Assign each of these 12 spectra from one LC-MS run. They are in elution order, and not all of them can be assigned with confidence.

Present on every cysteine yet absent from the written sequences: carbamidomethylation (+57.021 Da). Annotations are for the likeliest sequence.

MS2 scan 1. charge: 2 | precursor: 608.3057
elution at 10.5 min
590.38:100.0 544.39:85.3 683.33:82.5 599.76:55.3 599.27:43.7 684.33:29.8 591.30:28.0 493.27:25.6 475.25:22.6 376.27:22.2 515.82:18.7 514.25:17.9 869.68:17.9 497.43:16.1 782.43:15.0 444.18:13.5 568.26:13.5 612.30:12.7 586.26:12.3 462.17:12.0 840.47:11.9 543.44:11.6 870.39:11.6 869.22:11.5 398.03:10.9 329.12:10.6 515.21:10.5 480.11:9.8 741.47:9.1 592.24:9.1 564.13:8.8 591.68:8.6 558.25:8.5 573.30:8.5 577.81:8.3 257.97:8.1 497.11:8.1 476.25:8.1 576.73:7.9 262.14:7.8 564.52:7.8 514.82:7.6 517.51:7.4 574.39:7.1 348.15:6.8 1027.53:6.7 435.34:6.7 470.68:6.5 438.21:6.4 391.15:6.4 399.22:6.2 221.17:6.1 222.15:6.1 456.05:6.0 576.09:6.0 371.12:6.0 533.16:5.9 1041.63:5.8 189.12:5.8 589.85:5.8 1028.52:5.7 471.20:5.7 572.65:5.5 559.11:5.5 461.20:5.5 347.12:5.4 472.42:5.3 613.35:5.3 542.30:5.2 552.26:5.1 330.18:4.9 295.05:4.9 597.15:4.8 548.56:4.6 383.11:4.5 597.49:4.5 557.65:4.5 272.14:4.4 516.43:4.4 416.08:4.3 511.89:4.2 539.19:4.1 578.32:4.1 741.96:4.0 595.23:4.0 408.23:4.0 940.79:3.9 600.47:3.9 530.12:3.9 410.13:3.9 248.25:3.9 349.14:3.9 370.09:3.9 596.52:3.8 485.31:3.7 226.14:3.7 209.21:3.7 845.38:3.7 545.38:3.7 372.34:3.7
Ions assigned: y2 +SR 262.14 | y3 +N 376.27 | y4 +V 475.25 | y5 +H 612.30 | y6 +A 683.33 | y7 +V 782.43 | y10 +SAS 1027.53 | y10 2+ 514.25 | b2 +TS 189.12 | b4 +SA 347.12 | b6 +SV 533.16 | b8 +AH 741.47 | b9 +V 840.47 | b11 +NS 1041.63 | b4-H2O 329.12 | b5-H2O 416.08 | b7-H2O 586.26 | precursor-H2O 2+ 599.76 | y4 iso1 476.25 | y5 iso1 613.35 | y6 iso1 684.33
Best match: TSSASVAHVNSR, probability 99%
Protein's organism: Prymnesium parvum

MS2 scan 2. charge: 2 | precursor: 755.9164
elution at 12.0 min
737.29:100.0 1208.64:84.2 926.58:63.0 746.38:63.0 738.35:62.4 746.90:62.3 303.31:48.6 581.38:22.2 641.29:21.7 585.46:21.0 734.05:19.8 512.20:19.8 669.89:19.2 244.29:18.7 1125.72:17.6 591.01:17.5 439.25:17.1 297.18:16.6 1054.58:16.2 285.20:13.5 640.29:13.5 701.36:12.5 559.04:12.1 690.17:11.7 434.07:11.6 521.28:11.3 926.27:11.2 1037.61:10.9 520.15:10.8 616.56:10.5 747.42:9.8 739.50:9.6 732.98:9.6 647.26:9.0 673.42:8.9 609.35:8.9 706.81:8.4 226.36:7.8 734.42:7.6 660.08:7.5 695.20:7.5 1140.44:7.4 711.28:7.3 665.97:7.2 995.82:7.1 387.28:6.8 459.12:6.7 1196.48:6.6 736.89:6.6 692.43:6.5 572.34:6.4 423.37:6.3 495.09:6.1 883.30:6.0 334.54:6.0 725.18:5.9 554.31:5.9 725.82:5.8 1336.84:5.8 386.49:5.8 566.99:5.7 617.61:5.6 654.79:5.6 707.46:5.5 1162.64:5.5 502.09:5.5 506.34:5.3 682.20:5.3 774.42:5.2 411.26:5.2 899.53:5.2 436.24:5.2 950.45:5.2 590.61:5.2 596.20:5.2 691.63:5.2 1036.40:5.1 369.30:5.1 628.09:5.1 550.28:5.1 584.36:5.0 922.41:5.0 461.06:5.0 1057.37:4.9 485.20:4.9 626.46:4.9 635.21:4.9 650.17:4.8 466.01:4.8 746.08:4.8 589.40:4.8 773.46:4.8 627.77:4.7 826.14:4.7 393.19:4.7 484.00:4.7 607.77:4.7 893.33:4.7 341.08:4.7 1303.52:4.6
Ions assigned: y2 +KR 303.31 | y6 701.36 | y8 +PK 926.58 | y9 +Q 1054.58 | y10 +A 1125.72 | y13 2+ +AAA 669.89 | b3 +TAA 244.29 | b7 585.46 | b13 1208.64 | b14 +K 1336.84 | y2-H2O 285.20 | y9-NH3 1037.61 | b4-H2O 297.18 | b6-H2O 439.25 | precursor-H2O 2+ 746.90
Best match: TAAAAAQPKPSVDKR, probability 99%
Protein's organism: Prymnesium parvum

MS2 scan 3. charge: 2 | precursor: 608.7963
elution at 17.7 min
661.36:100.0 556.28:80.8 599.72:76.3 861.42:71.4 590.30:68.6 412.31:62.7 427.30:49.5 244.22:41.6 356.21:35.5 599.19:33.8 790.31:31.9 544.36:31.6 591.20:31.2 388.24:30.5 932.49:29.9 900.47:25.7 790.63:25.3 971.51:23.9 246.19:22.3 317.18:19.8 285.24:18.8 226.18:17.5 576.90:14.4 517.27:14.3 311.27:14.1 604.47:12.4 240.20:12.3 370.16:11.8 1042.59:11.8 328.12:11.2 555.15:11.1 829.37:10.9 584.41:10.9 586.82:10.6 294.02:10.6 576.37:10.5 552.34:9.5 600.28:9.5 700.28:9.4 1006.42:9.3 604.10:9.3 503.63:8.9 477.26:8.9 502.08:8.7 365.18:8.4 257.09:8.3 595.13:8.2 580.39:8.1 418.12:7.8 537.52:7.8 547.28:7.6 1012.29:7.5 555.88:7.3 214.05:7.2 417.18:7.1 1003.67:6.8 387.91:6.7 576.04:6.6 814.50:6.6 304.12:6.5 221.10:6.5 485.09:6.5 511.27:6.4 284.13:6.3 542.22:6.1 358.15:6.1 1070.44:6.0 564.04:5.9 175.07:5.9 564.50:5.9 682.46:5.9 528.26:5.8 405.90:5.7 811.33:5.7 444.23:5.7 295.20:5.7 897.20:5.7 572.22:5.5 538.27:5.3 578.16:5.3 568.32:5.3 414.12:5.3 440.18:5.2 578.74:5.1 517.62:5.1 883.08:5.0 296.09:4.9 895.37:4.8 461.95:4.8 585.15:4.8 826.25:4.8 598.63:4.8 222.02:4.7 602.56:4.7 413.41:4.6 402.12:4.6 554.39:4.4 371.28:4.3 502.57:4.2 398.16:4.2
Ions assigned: y1 +R 175.07 | y2 +A 246.19 | y3 +A 317.18 | y4 +A 388.24 | y5 +E 517.27 | y6 +S 604.47 | y7 +G 661.36 | y8 +E 790.31 | y9 +A 861.42 | y10 +A 932.49 | b4 285.24 | b5 +A 356.21 | b6 +A 427.30 | b7 +E 556.28 | b9 +GS 700.28 | b10 +E 829.37 | b11 +A 900.47 | b12 +A 971.51 | b13 +A 1042.59 | y4-H2O 370.16 | b7-H2O 538.27 | b10-H2O 811.33 | a7 528.26 | precursor-H2O 2+ 599.72
Best match: AAAAAAEGSEAAAR, probability 99%
Protein's organism: Prymnesium parvum

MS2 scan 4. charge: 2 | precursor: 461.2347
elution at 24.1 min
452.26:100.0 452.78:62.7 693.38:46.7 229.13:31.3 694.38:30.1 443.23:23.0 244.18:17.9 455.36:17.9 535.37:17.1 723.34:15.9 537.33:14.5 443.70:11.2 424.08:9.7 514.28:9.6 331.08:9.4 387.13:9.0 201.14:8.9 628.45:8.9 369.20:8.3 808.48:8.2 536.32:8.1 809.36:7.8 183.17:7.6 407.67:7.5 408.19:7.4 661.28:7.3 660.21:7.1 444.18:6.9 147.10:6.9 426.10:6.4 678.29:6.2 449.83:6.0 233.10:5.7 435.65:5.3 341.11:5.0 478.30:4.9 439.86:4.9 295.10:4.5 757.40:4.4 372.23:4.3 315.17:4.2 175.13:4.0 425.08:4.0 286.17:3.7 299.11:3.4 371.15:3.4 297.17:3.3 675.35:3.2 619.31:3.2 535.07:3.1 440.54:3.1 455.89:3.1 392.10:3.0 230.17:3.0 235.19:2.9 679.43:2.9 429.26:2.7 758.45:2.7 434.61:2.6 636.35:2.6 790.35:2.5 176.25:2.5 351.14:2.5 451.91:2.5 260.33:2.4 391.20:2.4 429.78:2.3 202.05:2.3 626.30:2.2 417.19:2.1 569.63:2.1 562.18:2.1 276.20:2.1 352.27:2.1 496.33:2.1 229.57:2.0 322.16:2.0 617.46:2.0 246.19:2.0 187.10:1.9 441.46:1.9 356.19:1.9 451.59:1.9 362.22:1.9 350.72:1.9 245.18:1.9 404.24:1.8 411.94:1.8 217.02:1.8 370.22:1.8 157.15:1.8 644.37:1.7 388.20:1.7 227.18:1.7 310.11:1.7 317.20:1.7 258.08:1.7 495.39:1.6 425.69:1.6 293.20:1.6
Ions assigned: y1 +K 147.10 | y2 +P 244.18 | y3 +Q 372.23 | y4 +Y 535.37 | y5 +T 636.35 | y6 +G 693.38 | y7 +D 808.48 | b2 +LD 229.13 | b3 +G 286.17 | b4 +T 387.13 | b6 +YQ 678.29 | y5-NH3 619.31 | y6-H2O 675.35 | y7-H2O 790.35 | b4-H2O 369.20 | b6-NH3 661.28 | b7-H2O 757.40 | a2 201.14 | precursor-H2O 2+ 452.26 | b4-H2O iso1 370.22 | b4 iso1 388.20 | y4 iso1 536.32 | b6 iso1 679.43 | b7-H2O iso1 758.45
Best match: LDGTYQPK, probability 99%
Protein's organism: Prymnesium parvum

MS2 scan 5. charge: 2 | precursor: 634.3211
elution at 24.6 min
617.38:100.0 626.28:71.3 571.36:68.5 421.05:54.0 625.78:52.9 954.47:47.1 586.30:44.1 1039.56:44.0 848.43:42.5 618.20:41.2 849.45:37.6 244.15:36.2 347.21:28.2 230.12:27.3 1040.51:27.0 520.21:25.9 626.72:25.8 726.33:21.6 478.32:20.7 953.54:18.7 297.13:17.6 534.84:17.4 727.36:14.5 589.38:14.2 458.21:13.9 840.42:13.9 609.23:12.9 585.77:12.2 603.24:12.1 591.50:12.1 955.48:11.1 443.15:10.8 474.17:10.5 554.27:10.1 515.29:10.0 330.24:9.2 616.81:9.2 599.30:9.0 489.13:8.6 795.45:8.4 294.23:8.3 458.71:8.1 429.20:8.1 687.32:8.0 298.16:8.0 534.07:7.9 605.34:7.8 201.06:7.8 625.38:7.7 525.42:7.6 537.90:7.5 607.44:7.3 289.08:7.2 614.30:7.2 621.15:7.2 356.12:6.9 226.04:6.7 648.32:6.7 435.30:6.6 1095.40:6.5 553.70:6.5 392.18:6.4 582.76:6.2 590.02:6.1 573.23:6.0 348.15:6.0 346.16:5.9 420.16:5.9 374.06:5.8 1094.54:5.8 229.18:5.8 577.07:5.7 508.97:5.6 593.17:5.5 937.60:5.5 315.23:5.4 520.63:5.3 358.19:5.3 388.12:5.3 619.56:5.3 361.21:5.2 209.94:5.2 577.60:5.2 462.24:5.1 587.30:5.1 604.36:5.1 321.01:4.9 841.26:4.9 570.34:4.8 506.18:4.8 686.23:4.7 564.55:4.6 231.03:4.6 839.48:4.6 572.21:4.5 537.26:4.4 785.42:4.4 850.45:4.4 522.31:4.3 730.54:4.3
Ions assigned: y3 +GGR 289.08 | y5 +GQ 474.17 | y6 +D 589.38 | y7 +H 726.33 | y8 +L 839.48 | b2 +TV 201.06 | b3 +E 330.24 | b4 +V 429.20 | precursor-H2O 2+ 625.78 | precursor-NH3 2+ 626.28
Best match: TVEVLHDGQGGR, probability 90%
Protein's organism: Prymnesium parvum

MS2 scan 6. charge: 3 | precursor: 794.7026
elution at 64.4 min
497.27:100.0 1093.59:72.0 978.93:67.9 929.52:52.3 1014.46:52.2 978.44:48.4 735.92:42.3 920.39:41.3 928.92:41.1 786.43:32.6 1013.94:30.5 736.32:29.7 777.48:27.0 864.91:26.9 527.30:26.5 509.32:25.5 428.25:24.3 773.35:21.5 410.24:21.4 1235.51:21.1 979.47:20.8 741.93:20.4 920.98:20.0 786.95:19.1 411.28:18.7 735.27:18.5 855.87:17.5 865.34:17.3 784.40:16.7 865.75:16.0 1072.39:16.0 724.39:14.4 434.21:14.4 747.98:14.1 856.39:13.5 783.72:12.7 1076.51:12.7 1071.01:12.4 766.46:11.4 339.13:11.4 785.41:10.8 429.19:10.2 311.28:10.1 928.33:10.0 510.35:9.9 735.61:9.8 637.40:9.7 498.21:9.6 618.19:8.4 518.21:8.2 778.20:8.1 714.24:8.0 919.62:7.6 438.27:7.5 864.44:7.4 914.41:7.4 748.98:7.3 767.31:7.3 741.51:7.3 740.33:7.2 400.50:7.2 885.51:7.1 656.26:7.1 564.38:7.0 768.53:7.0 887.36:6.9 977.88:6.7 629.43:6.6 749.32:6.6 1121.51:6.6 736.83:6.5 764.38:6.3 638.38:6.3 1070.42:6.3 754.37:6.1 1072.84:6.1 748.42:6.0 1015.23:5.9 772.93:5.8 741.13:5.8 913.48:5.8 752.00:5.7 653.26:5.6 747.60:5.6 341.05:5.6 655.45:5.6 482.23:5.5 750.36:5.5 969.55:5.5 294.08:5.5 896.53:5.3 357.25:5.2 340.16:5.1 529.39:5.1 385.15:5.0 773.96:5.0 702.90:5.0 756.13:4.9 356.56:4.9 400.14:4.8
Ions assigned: y4 434.21 | y6 +AL 618.19 | y11 2+ 629.43 | y13 2+ +PD 735.27 | y15 2+ +EE 864.44 | y16 2+ +Q 928.33 | y18 2+ +AV 1013.94 | b4 357.25 | b5 +A 428.25 | b6 +V 527.30 | b7 +Q 655.45 | b8 +E 784.40 | b9 +E 913.48 | y5-H2O 529.39 | b4-H2O 339.13 | b5-H2O 410.24 | b6-H2O 509.32 | b7-H2O 637.40 | b8-H2O 766.46 | b9-NH3 896.53 | b6-H2O iso1 510.35 | b8 iso1 785.41
Best match: AATLAVQEEPDEDEHEALSTAR, probability 99%
Protein's organism: Prymnesium parvum

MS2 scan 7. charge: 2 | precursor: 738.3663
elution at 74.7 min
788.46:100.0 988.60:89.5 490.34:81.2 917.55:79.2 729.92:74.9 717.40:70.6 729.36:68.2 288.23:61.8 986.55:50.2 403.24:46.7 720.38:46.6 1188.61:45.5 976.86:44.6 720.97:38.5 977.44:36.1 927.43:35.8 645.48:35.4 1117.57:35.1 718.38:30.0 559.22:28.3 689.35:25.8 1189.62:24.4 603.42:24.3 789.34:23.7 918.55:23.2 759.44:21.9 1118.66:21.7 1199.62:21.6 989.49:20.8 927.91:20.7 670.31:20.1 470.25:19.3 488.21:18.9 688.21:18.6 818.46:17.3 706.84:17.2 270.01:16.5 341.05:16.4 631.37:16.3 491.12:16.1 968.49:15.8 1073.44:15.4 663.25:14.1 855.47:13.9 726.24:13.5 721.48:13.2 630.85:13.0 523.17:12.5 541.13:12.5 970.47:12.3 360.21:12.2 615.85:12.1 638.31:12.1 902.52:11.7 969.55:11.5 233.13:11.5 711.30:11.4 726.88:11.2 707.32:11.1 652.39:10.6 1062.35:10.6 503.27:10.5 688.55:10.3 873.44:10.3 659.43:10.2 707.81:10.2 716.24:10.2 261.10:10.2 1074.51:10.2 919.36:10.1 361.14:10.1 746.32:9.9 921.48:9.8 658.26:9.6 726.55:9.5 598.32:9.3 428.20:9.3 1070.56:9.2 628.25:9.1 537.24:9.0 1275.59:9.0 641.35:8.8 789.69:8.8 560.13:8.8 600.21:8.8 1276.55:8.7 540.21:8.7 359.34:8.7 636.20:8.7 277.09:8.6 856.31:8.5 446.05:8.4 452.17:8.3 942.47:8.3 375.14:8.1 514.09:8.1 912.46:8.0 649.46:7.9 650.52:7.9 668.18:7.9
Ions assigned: y3 +DLR 403.24 | y4 +S 490.34 | y5 +L 603.42 | y6 +N 717.40 | y7 +A 788.46 | y8 +E 917.55 | y9 +A 988.60 | y10 +E 1117.57 | y11 +A 1188.61 | y12 +S 1275.59 | y12 2+ 638.31 | b4 359.34 | b5 +E 488.21 | b8 +AEA 759.44 | b9 +N 873.44 | b10 +L 986.55 | b5-H2O 470.25 | b7-H2O 670.31 | b9-H2O 855.47 | b10-H2O 968.49 | y2 or b3 288.23 | b6 or y10 2+ 559.22 | precursor-H2O 2+ 729.36 | y6 iso1 718.38 | y7 iso1 789.34 | b9-H2O iso1 856.31 | y8 iso1 918.55 | y9 iso1 989.49 | y10 iso1 1118.66 | y11 iso1 1189.62 | y12 iso1 1276.55
Best match: LSSAEAEANLSDLR, probability 99%
Protein's organism: Prymnesium parvum

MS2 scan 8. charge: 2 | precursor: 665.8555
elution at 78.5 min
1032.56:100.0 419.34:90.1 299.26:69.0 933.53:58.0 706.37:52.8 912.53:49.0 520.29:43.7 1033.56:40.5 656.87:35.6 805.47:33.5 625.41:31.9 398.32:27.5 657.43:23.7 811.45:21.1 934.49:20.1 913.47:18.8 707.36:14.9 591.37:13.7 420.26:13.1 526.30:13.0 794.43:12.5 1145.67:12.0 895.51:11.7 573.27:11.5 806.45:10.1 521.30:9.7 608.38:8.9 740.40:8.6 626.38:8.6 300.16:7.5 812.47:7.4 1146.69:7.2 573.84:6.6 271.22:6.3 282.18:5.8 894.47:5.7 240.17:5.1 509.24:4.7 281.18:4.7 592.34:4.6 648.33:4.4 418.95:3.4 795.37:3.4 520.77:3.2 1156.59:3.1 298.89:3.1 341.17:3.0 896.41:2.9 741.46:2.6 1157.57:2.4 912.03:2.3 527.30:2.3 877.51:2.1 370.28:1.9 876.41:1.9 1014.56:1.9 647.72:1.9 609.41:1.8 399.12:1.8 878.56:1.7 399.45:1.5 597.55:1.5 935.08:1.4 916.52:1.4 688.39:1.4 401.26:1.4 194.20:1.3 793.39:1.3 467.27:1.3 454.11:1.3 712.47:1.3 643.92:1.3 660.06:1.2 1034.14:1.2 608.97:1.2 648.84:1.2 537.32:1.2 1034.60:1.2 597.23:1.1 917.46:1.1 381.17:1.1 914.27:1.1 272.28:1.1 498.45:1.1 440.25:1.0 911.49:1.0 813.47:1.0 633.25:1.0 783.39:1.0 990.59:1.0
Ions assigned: y3 +PFR 419.34 | y4 +T 520.29 | y5 +A 591.37 | y6 +D 706.37 | y7 +V 805.47 | y8 +Q 933.53 | y9 +V 1032.56 | y10 +I 1145.67 | b3 +NAI 299.26 | b4 +V 398.32 | b5 +Q 526.30 | b6 +V 625.41 | b7 +D 740.40 | b8 +A 811.45 | b9 +T 912.53 | b11 +PF 1156.59 | b3-H2O 281.18 | b3-NH3 282.18 | b5-NH3 509.24 | b6-NH3 608.38 | b8-NH3 794.43 | b9-H2O 894.47 | b9-NH3 895.51 | a3 271.22 | y10 2+ or y5-H2O 573.27 | precursor-H2O 2+ 656.87 | y3 iso1 420.26 | b5 iso1 527.30 | y5 iso1 592.34 | b6 iso1 626.38 | y6 iso1 707.36 | b7 iso1 741.46 | b8-NH3 iso1 795.37 | y7 iso1 806.45 | b8 iso1 812.47 | b9-NH3 iso1 896.41 | b9 iso1 913.47 | y8 iso1 934.49 | y9 iso1 1033.56 | y10 iso1 1146.69 | b11 iso1 1157.57
Best match: NAIVQVDATPFR, probability 99%
Protein's organism: Prymnesium parvum

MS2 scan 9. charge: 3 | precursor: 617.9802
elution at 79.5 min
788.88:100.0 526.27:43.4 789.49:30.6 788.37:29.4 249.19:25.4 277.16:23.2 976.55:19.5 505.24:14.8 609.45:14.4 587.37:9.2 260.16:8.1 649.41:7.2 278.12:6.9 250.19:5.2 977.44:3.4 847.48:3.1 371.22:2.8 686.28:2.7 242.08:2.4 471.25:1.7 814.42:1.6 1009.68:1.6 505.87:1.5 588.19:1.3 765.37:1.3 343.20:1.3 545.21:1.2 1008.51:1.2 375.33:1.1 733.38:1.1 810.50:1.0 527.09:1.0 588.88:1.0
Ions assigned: y14 2+ 788.88 | y14 3+ 526.27 | b2 +YL 277.16 | b14 2+ 789.49 | b2-NH3 260.16 | a2 249.19
Best match: YLPDVTTELTSDDKVR, probability 60% or something else, probability 40%

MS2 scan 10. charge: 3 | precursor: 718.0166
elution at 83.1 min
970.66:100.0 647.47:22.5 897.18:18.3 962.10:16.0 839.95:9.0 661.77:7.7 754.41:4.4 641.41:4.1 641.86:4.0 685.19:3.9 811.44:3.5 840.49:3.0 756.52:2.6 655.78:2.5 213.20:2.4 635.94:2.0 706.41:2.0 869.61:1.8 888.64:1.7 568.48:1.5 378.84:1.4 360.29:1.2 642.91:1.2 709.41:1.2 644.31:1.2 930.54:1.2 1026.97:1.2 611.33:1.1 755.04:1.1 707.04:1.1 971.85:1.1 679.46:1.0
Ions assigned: y7 756.52 | y13 2+ 754.41 | y14 2+ +N 811.44 | y15 2+ +G 839.95 | y17 2+ +FN 970.66 | y17 3+ 647.47 | b2 +VI 213.20 | y6-H2O 641.41 | y16 2+ or b16 2+ 897.18
Best match: VIFNGNGYSEEWPVEAGKR, probability 90%
Protein's organism: Prymnesium parvum

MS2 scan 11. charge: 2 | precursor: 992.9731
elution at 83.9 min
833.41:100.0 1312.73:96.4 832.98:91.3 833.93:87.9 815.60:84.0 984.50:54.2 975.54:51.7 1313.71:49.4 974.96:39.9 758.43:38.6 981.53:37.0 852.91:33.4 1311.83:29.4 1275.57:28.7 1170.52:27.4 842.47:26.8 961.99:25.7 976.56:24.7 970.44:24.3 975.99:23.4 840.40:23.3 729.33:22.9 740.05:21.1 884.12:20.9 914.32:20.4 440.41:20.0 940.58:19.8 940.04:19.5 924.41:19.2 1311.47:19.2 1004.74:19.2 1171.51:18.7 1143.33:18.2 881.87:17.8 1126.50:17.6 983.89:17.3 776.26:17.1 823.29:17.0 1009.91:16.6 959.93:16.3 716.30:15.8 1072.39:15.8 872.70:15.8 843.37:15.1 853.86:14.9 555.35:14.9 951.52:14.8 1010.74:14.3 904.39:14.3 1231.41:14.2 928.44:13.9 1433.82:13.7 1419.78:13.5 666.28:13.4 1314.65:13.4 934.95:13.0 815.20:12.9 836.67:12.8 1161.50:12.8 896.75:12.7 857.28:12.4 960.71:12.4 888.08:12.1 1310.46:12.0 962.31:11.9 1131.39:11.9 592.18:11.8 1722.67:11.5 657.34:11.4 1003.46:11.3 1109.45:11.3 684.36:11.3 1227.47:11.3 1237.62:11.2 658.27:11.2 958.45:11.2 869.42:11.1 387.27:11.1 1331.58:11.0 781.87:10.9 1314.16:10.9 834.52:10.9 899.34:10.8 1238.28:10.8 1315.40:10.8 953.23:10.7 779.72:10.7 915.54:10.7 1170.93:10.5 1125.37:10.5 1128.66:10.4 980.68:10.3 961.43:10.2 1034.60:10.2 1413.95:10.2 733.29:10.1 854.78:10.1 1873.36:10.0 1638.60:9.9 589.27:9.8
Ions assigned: y6 758.43 | y7 +G 815.60 | y8 +V 914.32 | y10 +SA 1072.39 | b8 729.33 | b9 +L 842.47 | b13 1170.52 | b14 +G 1227.47 | precursor-H2O 2+ 983.89 | b9 iso1 843.37
Best match: AAEEAGEALASAVGPSYYTK, probability 90%
Protein's organism: Prymnesium parvum

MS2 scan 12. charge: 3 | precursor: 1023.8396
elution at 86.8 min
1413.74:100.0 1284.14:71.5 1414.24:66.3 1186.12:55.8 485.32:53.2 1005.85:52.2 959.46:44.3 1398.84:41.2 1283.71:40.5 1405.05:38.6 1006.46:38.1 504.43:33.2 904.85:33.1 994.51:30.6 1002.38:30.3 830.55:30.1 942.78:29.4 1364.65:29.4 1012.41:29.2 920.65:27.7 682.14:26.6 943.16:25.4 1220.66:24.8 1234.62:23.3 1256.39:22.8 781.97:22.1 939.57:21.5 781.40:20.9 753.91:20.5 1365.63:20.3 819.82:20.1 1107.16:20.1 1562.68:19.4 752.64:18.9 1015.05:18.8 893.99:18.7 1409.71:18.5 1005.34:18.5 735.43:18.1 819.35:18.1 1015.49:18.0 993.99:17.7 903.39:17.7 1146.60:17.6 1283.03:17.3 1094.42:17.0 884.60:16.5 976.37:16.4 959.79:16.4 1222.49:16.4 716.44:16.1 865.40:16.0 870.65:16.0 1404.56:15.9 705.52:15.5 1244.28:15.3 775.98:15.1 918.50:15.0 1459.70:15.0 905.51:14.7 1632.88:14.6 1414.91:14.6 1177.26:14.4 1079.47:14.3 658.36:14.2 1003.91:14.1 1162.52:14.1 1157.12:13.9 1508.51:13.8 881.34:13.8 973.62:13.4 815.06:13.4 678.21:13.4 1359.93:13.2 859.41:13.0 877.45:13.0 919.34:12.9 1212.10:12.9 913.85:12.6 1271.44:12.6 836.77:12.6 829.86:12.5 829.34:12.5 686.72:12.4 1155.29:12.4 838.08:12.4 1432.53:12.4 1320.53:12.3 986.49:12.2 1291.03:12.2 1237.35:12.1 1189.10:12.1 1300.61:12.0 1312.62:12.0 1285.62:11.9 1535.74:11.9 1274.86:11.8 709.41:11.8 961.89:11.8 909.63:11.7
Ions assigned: y4 504.43 | y6 +PD 716.44 | y12 1398.84 | y13 +H 1535.74 | y14 +P 1632.88 | y15 2+ +K 881.34 | y19 2+ 1107.16 | y21 2+ +GT 1186.12 | y25 3+ 904.85 | b10 994.51 | b12 +PA 1162.52 | b16 2+ 836.77 | b19 2+ +PIQ 1005.85 | b24 2+ 1283.71 | b5-H2O 485.32 | y26 3+ or b26 3+ 943.16 | b26 2+ or y26 2+ 1413.74
Best match: NEDGSPVGTHPAFKPHPIQGWTPDFIPK, probability 99%
Protein's organism: Prymnesium parvum

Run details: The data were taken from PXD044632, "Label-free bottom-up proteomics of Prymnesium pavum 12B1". The sample under study is from Prymnesium parvum. Sample conditions: strain: 12B1; material: lyophilized cell pellet; extract: tryptic peptides (urea/SDS lysate). Proteolysis was carried out with trypsin. Spectra were acquired by CID fragmentation; the instrument was Orbitrap Fusion. The fragment scans are low resolution (about ±0.5 m/z).